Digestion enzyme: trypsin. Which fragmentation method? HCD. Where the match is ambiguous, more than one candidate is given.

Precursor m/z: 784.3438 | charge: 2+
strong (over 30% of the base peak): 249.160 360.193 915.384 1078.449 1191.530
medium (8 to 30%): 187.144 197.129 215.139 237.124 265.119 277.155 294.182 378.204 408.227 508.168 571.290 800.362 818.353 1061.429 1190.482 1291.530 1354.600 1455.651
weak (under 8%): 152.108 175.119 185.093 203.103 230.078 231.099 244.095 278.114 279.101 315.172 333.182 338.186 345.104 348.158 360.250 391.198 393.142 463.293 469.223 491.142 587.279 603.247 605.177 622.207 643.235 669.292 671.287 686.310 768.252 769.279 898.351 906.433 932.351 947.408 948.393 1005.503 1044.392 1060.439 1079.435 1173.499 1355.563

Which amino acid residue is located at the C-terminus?
Arginine, symbol R.

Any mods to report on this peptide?
No reportable modification.

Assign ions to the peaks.
175.119 y1 +R | 338.186 y2 +Y | 469.223 y3 +M | 671.287 y5 +SD | 818.353 y6 +F | 1061.429 y8 +NE | 1190.482 y9 +E | 1291.530 y10 +T | 277.155 b2 +YL | 378.204 b3 +T | 360.193 b3-H2O | 249.160 a2

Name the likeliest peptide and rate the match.
#1 YLTENEFSDMYR - 99%
Further peaks fit a co-eluting peptide: ITYIYDNDYNFK [z=2] - 215.139 b2 | 294.182 y2 | 408.227 y3 | 571.290 y4 | 800.362 y6 | 915.384 y7 | 1078.449 y8 | 1191.530 y9 | 1354.600 y10 | 1455.651 y11